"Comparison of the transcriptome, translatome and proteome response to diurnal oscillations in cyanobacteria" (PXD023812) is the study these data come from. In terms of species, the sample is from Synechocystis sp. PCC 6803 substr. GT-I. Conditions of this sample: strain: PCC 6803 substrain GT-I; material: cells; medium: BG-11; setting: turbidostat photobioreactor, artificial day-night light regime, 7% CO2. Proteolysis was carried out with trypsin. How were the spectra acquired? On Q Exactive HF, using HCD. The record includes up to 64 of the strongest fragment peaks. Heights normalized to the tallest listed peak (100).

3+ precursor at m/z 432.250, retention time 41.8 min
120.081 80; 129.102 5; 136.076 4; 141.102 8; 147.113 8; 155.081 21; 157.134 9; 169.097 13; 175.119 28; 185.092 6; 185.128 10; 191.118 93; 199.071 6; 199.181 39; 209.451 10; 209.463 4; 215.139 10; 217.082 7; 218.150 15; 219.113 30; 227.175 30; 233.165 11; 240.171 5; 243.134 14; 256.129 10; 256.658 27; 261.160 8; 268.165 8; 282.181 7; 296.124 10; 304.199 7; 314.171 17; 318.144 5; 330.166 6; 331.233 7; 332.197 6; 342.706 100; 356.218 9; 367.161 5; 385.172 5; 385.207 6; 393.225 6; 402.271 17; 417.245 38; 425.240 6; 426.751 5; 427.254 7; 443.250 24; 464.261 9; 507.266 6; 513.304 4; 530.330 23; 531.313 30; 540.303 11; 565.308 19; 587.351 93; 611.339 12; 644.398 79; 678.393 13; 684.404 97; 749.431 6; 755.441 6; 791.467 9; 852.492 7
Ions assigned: {"342.706": "y6++", "684.404": "y6", "587.351": "y5", "199.181": "a2", "417.245": "y3", "227.175": "b2", "175.119": "y1", "443.250": "b4", "530.330": "y4", "155.081": "internal PG", "243.134": "internal LE", "169.097": "internal PA", "611.339": "b6", "540.303": "b5", "215.139": "internal LE-CO", "256.129": "internal SPA", "356.218": "b3", "268.165": "internal PGI", "141.102": "internal PA-CO", "217.082": "internal ES", "852.492": "y8", "330.166": "internal LES", "199.071": "internal ES-H2O", "425.240": "b4-H2O", "755.441": "y7", "185.092": "internal SP", "385.172": "internal ESPA", "426.751": "y8++", "513.304": "y4-NH3"}
Hits: {"LLESPAPGIIER": "very high"}
Chemical formula: C58H99N15O18; Theoretical neutral mass: 1293.7293 Da; Explained intensity: 52%; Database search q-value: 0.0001; Protein match: ATP synthase subunit alpha (atpA, P27179); Location: 129-140; Organism: Synechocystis sp.; Neutral mass: 1293.728 Da
Likely interfering peptide: LAITAAFR/2 at m/z 431.76, with b2 185.128, y3 393.225, y4 464.261, y5 565.308, y6 678.393, y7 749.431